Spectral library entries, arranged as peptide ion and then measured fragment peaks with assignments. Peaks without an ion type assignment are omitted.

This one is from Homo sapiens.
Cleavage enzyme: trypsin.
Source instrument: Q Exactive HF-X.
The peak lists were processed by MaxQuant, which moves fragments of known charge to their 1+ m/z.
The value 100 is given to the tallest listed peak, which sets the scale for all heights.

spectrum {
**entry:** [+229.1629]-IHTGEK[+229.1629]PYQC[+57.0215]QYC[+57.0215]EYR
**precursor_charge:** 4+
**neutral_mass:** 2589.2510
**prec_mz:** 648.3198
#Product m/z	relative abundance	annotation
101.071	9	Imm-Q
110.072	12	Imm-H
133.043	8	Imm-C(cam)
136.076	19	Imm-Y
175.119	16	y1
230.171	65	whole tag
233.129	17	internal-PY-28
240.661	10	b2^2+
261.124	9	internal-PY
315.260	10	a1
338.183	24	y2
343.255	23	b1
389.183	7	internal-PYQ
480.315	20	b2
581.363	9	b3
620.373	8	b4-18
627.257	26	y4
638.384	11	b4
739.431	7	a5
749.417	9	b5-18
767.427	22	b5
790.321	29	y5
901.354	13	y6-17
918.380	11	y6
1078.412	18	y7
1096.691	25	a6
1106.676	27	b6-18
1124.686	100	b6
1221.740	13	b7
1356.808	28	a8
1384.803	19	b8
1484.866	8	a9
1512.863	18	b9
}
Assignment confidence: very high, 99%

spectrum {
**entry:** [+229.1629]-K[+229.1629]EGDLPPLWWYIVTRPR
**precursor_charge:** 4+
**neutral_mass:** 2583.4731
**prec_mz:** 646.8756
#Product m/z	relative abundance	annotation
136.076	13	Imm-Y
159.092	88	Imm-W
175.119	5	y1
230.171	8	whole tag
255.146	4	y2-17
272.173	8	y2
308.198	7	internal-LPP
512.295	4	y4-17
529.323	4	y4
611.364	8	y5-17
628.391	12	y5
716.472	4	b2
724.448	7	y6-17
741.475	13	y6
887.514	6	y7-17
888.522	100	b4
904.539	18	y7
973.610	4	a5
1001.606	83	b5
1073.593	7	y8-17
1090.620	14	y8
1098.659	57	b6
1195.713	18	b7
1259.674	4	y9-17
1276.698	8	y9
1280.802	16	a8
1308.797	46	b8
1466.883	6	a9
1486.835	8	y11
1494.874	14	b9
1566.867	4	y12-17
1583.890	8	y12
1696.975	6	y13
2584.490	31	p
}
Assignment confidence: very high, 99%